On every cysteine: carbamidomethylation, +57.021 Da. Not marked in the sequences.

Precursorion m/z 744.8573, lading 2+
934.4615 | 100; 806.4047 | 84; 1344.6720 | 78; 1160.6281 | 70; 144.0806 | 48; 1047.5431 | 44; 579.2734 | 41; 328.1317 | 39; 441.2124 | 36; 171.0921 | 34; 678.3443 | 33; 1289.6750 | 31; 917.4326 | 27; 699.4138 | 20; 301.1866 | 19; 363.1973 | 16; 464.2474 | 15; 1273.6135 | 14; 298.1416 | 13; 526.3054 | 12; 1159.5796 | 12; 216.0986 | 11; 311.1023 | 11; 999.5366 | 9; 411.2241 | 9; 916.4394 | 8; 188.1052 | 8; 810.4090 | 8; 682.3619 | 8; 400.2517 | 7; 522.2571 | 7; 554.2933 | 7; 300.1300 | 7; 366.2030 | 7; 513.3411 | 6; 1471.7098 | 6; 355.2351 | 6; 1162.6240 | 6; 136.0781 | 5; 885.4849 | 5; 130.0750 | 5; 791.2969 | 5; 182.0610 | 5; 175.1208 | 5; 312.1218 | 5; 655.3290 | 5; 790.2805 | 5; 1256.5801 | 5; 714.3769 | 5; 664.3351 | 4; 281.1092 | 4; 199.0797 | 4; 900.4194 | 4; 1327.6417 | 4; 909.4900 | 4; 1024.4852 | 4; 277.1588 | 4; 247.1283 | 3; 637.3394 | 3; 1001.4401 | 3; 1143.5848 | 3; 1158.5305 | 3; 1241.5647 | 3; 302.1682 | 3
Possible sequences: {"NTNCNWWLVGPK": 0.90}
Modified residues: only the fixed ones
Precursor error: +1.4 ppm
Explained intensity: 12%
Backbone bonds with an ion: 8 of 11
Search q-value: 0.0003
Protein match: Protein PHLOEM PROTEIN 2-LIKE A1-like (E5676_scaffold13G002890, A0A5D3C6S9)
Organism: Cucumis melo
Residues whose order the peaks leave open: N1-T2, G10-K12
Annotated peaks: y6 (699.4138) | y3 (301.1866) | y10 (1273.6135) | y9 (1159.5796) | b2 (216.0986) | y8 (999.5366) | a2 (188.1052) | y4 (400.2517) | y5 (513.3411) | y7 (885.4849) | b6 (790.2805) | y10-NH3 (1256.5801)

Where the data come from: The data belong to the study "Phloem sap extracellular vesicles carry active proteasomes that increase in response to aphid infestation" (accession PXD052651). Material from Cucumis melo var. momordica was analysed. Sample details: material: phloem sap extracellular vesicles. Protein digestion was performed with trypsin. Mass spectrometer used: TripleTOF 5600.